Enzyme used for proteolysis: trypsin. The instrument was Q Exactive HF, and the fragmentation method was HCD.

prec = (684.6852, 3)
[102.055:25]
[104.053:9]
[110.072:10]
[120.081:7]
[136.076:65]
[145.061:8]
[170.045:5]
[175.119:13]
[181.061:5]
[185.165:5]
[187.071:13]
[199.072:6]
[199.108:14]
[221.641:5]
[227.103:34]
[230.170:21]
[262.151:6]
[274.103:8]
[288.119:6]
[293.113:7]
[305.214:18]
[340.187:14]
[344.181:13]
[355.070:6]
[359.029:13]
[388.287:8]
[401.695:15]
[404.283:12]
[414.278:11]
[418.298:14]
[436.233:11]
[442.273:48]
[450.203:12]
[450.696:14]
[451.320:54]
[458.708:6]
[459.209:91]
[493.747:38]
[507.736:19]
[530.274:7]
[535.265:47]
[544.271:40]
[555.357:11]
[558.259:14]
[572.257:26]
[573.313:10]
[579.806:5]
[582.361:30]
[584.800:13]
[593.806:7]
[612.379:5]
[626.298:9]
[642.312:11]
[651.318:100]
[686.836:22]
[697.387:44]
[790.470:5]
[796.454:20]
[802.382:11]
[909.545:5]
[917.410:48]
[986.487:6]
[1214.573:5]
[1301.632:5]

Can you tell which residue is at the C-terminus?
K, that is, lysine.

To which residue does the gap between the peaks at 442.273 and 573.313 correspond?
Delta = 131.040; match: methionine (M) (residue mass 131.040).

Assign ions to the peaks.
y1+ at 451.320, y2+ at 582.361, y3+ at 697.387, y4+ at 796.454, y5+ at 909.545, b1+ at 442.273, b1++ at 221.641, b2+ at 573.313, b3++ at 344.181, b4+ at 802.382, b4++ at 401.695, b5+ at 917.410, b5++ at 459.209, b6++ at 507.736, b7++ at 572.257, b5-H2O++ at 450.203, b5-NH3++ at 450.696, a1+ at 414.278, internal PE-CO at 199.108, internal PE at 227.103, internal PEL at 340.187, imm. E at 102.055, imm. M at 104.053, imm. H at 110.072, intact tag at 305.214

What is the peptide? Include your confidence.
- (+304.21)-HMNDDPELVDMK(+304.21) [almost certain, 99%]

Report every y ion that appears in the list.
y1, y2, y3, y4 and y5.

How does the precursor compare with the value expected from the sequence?
The theoretical value, m/z 684.6844, yields a relative error of +1.2 ppm.